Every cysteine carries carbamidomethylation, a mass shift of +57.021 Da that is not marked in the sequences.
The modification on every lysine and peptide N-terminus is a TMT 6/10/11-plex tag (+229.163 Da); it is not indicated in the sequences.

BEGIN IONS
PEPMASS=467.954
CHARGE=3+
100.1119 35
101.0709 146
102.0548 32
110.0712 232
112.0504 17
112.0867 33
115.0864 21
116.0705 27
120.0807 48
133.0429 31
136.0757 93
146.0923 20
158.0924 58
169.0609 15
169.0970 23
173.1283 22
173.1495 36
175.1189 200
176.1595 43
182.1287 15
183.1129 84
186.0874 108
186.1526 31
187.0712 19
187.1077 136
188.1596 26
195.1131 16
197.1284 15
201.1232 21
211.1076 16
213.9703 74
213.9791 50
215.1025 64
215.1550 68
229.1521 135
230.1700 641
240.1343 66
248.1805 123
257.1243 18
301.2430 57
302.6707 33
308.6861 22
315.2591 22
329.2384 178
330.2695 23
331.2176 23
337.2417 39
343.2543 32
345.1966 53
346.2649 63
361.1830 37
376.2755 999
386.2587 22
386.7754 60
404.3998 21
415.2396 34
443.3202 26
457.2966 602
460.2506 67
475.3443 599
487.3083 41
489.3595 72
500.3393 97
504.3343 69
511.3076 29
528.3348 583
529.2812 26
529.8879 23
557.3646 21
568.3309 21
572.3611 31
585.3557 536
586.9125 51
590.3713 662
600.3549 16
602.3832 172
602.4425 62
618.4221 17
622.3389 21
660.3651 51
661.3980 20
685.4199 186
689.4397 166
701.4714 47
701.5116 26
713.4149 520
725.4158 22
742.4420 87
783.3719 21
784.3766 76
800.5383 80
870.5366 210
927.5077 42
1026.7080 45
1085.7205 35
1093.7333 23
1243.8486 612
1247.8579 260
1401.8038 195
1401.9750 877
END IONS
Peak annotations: 101.07 immonium Q, 158.09 int. GQ-CO, 186.09 int. GQ, 187.11 int. VD-CO, 215.10 int. VD, 230.17 tag ion, 257.12 int. QAG, 301.24 a1, 329.24 b1, 376.28 y1, 457.30 b2, 475.34 y2, 500.34 a3, 511.31 b3-NH3, 528.33 b3, 557.36 a4, 568.33 b4-NH3, 572.36 y3-H2O, 585.36 b4, 590.37 y3, 685.42 a5, 689.44 y4, 713.41 b5, 927.51 b7
Assignment: VQAGQVDVK
Probability: 99%
Source protein: Protein AHNAK2 (AHNAK2, Q8IVF2)
Taxon: Homo sapiens
Stretches of unproven order: none

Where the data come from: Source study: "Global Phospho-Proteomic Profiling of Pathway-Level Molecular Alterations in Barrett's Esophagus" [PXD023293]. The sample was obtained from Homo sapiens. Sample details: material: esophageal biopsy; multiplexed: Barrett's esophagus, paired adjacent normal and non-Barrett's control biopsies. The peptides result from digestion with trypsin. The peptides were measured on Q Exactive HF-X. Fragment m/z values are singly charged equivalents where a charge could be assigned, and as recorded otherwise.